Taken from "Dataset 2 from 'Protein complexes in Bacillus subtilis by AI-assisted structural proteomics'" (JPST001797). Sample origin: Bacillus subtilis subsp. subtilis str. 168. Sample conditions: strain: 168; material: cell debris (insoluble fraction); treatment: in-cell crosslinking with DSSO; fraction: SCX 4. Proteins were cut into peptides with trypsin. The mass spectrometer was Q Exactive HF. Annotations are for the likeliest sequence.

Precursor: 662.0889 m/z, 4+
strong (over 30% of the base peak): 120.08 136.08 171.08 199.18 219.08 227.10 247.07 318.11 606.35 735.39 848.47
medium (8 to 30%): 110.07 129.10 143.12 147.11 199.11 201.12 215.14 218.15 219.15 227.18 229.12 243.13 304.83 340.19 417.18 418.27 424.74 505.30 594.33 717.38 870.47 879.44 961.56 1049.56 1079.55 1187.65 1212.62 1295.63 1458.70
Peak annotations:
y1+ +K 147.11
y2+ +A 218.15
y4+ +SI 418.27
y5+ +S 505.30
y6+ +T 606.35
y7+ +E 735.39
y8+ +L 848.47
y8++ 424.74
y9+ +I 961.56
y11+ +PE 1187.65
y11++ 594.33
b2+ +DM 247.07
b3+ +A 318.11
b4+ +V 417.18
b10+ 1079.55
b12+ +TD 1295.63
b13+ +Y 1458.70
y1-H2O+ 129.10
y2-NH3+ 201.12
y7-H2O+ 717.38
a2+ 219.08
PE-CO internal 199.11
LI-CO internal 199.18
IT internal 215.14
PE internal 227.10
LI internal 227.18
EI internal 243.13
PEI internal 340.19
imm H 110.07
imm Y 136.08
Peptide candidates: {"DMAVLADHLITDYPEILETSSIAK": 0.99}
PTMs: none | Molecular formula: C117H189N27O40S | Error: -1.5 ppm | Explained intensity: 82% | Taxon: Bacillus subtilis | Neutral mass: 2644.326 Da